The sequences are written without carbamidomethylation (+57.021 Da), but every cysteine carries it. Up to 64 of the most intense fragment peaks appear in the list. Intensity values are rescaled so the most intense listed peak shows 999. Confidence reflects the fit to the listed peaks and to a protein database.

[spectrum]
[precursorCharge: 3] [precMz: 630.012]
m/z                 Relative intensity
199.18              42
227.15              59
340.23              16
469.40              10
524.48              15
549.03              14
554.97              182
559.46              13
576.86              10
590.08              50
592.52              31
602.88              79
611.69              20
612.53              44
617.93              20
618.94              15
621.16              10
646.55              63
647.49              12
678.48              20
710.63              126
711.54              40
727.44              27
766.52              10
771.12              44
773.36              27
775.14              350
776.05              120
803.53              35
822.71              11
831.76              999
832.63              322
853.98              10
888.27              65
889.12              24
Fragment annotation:
m/z 199.18: a2
m/z 227.15: b2
m/z 554.97: y15³⁺
m/z 590.08: y11²⁺
m/z 592.52: y16³⁺
m/z 646.55: y12²⁺
m/z 710.63: y13²⁺
m/z 775.14: y14²⁺
m/z 831.76: y15²⁺
m/z 888.27: y16²⁺
Putative peptide: LLIEQLMAEASAEVSRK
Confidence: very strong
Modified residues: none
Chemical formula: C81H142N22O27S
Monoisotopic mass: 1887.0135 Da
Matched intensity: 67%
Taxon: Chlamydomonas reinhardtii
Order not shown by the fragments: M7-K17

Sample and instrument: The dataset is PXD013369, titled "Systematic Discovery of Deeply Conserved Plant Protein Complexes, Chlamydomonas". The sample was taken from Chlamydomonas reinhardtii. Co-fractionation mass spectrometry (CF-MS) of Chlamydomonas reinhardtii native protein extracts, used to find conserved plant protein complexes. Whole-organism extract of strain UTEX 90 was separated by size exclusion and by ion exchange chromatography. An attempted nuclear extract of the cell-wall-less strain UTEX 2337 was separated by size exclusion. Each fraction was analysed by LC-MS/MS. The sample: run type: fraction series; strain: UTEX 2337 (cell wall-less); material: whole cells; extract: nuclear extract (CelLytic PN kit); method: size exclusion fractionation (BioSep-SEC-s4000), Orbitrap Fusion; fraction: 27. Proteins were proteolysed with trypsin. Expect fragment mass errors of up to 0.5 m/z.